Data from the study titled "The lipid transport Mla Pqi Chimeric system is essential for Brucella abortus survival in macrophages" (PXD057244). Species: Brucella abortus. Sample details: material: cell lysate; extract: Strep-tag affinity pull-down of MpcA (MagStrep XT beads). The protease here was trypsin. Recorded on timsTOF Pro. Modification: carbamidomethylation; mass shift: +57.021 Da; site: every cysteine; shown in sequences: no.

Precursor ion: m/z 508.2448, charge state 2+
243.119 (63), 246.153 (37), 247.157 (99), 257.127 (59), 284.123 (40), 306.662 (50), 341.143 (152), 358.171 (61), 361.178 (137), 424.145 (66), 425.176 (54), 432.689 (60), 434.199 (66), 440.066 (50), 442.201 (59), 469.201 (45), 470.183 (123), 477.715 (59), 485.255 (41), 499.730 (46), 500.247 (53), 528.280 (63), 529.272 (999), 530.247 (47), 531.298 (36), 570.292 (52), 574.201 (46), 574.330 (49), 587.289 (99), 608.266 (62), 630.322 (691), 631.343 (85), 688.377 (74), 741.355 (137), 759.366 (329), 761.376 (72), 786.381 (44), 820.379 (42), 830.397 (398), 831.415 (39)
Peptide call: ANAETPADAR [high]
Molecular formula: C40H66N14O17 | Matched intensity: 65% | Cleavages seen: 6 of 9 | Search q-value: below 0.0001 | Source protein: Pyruvate, phosphate dikinase (ppdK, Q57EM2) | Protein positions: 551-560
Peak identities: y2 246.153, y3 361.178, y5 529.272, y6 630.322, y7 759.366, y8 830.397, b3 257.127, y6-H2O 2+ 306.662, y7-H2O 741.355, b5-H2O 469.201, b5-NH3 470.183, precursor-NH3 2+ 499.730, internal PAD 284.123